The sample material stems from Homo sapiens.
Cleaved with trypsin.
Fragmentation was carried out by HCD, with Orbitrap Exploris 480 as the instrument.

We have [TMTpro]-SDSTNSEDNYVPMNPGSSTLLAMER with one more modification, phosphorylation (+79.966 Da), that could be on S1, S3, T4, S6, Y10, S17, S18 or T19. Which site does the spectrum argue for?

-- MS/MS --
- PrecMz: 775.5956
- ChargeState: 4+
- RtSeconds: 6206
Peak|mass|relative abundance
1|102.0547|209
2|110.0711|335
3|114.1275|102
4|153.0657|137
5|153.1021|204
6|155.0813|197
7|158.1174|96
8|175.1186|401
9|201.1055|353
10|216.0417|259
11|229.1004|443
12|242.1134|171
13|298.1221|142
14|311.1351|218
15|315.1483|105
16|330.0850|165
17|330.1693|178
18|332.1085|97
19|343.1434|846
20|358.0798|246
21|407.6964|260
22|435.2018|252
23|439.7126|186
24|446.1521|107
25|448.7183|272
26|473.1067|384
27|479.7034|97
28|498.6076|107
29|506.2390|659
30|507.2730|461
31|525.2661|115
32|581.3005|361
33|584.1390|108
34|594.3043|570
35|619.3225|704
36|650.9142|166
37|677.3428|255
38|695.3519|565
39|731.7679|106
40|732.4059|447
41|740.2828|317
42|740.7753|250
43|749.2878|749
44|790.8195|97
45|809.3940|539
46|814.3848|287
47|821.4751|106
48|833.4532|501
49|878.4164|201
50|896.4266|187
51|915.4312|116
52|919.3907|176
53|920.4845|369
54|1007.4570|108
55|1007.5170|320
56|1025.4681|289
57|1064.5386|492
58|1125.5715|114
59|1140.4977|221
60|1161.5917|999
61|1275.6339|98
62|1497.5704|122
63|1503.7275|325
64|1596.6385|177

The evidence from b(6) at 896.4266, b(7) at 1025.4681 and b(8) at 1140.4977 fits Y10 and not S6. Judged by b(4) at 695.3519, b(5) at 809.3940 and b(7) at 1025.4681, the fit is to Y10 and not to T4. The site that agrees with b(3) at 594.3043, b(4) at 695.3519 and b(5) at 809.3940 is Y10 and not S3. The site is Y10, and the peptide is written [TMTpro]-SDSTNSEDNY[Phospho]VPMNPGSSTLLAMER.

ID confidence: 99%
Assigned peaks: 175.1186 y(1); 435.2018 y(3); 506.2390 y(4); 619.3225 y(5); 732.4059 y(6); 833.4532 y(7); 920.4845 y(8); 1007.5170 y(9); 1064.5386 y(10); 1161.5917 y(11); 581.3005 y(11) 2+; 1275.6339 y(12); 1503.7275 y(14); 507.2730 b(2); 594.3043 b(3); 695.3519 b(4); 809.3940 b(5); 896.4266 b(6); 1025.4681 b(7); 1140.4977 b(8); 1497.5704 b(10); 1596.6385 b(11); 677.3428 b(4)-H2O; 878.4164 b(6)-H2O; 1007.4570 b(7)-H2O; 155.0813 int(PG); 201.1055 int(PM-CO); 229.1004 int(PM); 242.1134 int(PGS); 330.0850 int(NY[Phospho]-CO); 332.1085 int(SED); 343.1434 int(PMN); 358.0798 int(NY[Phospho]); 446.1521 int(NSED); 473.1067 int(DNY[Phospho]); 102.0547 immonium E; 216.0417 immonium Y(ph)